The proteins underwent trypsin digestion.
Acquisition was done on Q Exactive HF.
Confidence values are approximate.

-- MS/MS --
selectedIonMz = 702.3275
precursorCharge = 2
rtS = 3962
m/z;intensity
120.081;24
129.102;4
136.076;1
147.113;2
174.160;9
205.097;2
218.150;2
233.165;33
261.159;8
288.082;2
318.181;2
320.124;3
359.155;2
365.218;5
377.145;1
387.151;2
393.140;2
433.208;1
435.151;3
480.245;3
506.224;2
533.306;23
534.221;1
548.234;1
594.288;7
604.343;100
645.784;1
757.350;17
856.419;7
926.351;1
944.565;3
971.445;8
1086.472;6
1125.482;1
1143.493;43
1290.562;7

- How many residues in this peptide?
  Length: 12 residues.

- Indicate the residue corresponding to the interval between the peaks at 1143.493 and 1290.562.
  The residue matching the gap of 147.069 is phenylalanine (F), residue mass 147.068.

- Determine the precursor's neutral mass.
  1402.640 Da, which is the difference m/z − 1.00728 multiplied by 2.

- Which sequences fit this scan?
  {"LFGDDVYNDFAK": 0.99}

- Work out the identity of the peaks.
  y1+ 147.113; y2+ 218.150; y3+ 365.218; y4+ 480.245; y5+ 594.288; y6+ 757.350; y7+ 856.419; y8+ 971.445; y9+ 1086.472; y10+ 1143.493; y11+ 1290.562; y11++ 645.784; b2+ 261.159; b3+ 318.181; b4+ 433.208; b5+ 548.234; y1-H2O+ 129.102; y10-H2O+ 1125.482; a2+ 233.165; int(FG) 205.097; int(GDD) 288.082; int(FGD) 320.124; int(NDF) 377.145; int(GDDV) 387.151; int(YND) 393.140; int(FGDD) 435.151; Imm-F 120.081; Imm-Y 136.076